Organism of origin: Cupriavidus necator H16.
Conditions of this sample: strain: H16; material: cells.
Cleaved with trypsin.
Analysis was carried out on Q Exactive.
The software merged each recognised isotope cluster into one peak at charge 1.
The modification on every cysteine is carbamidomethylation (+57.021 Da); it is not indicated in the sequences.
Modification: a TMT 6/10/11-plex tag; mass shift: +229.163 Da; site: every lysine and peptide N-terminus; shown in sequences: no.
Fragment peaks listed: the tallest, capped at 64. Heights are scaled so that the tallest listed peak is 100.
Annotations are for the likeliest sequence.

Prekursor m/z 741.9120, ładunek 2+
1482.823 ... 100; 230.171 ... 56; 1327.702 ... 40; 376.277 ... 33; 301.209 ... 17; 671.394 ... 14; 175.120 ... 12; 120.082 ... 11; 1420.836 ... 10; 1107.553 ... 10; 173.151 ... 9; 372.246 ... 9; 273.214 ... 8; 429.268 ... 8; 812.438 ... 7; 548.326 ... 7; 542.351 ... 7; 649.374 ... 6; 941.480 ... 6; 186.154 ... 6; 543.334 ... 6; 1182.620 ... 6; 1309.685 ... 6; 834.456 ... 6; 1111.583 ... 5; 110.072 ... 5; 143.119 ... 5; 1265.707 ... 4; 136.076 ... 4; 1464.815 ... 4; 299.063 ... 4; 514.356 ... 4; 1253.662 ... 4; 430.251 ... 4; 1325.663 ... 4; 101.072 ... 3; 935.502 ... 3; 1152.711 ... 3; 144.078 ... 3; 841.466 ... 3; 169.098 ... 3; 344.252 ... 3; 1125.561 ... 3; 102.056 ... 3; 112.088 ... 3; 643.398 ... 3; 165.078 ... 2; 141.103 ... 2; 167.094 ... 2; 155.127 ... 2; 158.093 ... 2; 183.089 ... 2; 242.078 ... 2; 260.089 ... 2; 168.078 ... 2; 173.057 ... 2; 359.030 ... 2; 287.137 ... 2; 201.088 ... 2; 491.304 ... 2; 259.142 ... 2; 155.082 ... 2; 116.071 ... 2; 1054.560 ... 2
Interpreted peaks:
376.277 y1 +K
491.304 y2 +D
548.326 y3 +G
649.374 y4 +T
812.438 y5 +Y
941.480 y6 +E
1054.560 y7 +L
1111.583 y8 +G
1182.620 y9 +A
301.209 b1 +A
372.246 b2 +A
429.268 b3 +G
542.351 b4 +L
671.394 b5 +E
834.456 b6 +Y
935.502 b7 +T
1107.553 b9 +GD
273.214 a1
344.252 a2
514.356 a4
643.398 a5
1482.823 prec
102.056 immonium E
136.076 immonium Y
230.171 cleaved tag
Leading candidate: AAGLEYTGDK - 0.99
Modifications: only the fixed ones
Monoisotopic mass: 1481.8132 Da
Mass error: -2.5 ppm
Share of listed intensity explained: 64%
Bonds covered: 9 of 9
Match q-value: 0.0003
Protein: Alanine--tRNA ligase (alaS, Q0K823)
Position in protein: 444-453
Order not shown by the fragments: none